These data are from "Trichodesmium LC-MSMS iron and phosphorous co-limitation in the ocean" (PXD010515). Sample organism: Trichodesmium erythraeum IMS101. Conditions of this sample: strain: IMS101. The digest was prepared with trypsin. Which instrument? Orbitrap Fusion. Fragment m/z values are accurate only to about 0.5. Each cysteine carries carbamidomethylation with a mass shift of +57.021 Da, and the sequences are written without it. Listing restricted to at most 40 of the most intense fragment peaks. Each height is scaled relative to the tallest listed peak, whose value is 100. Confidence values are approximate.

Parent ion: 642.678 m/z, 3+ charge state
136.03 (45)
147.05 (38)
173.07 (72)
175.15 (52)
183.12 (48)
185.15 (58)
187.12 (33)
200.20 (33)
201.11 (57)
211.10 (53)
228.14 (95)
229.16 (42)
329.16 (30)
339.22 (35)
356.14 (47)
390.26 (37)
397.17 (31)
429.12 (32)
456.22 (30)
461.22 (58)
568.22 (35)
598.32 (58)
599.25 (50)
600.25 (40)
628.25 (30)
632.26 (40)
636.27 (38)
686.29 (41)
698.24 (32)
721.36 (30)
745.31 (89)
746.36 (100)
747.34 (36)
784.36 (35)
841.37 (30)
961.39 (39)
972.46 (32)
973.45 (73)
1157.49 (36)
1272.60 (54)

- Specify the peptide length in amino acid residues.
  18 residues long.

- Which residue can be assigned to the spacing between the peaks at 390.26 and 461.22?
  The gap amounts to 70.96; the matching residue is alanine (A) at residue mass 71.04.

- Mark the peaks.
  y1 (147.05); b2-NH3 (211.10); b2 or y2-H2O (228.14); b3 (356.14); y4 (390.26); y13-H2O^3 (456.22); y5 (461.22); y6 (598.32); y12-NH3^2 (628.25); y12^2 (636.27); y7 (745.31); y9 (972.46); y11 (1157.49)

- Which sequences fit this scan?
  VQQVSINNANIFHASGVK
Probability correct: 0.99

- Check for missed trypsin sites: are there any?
  No, none.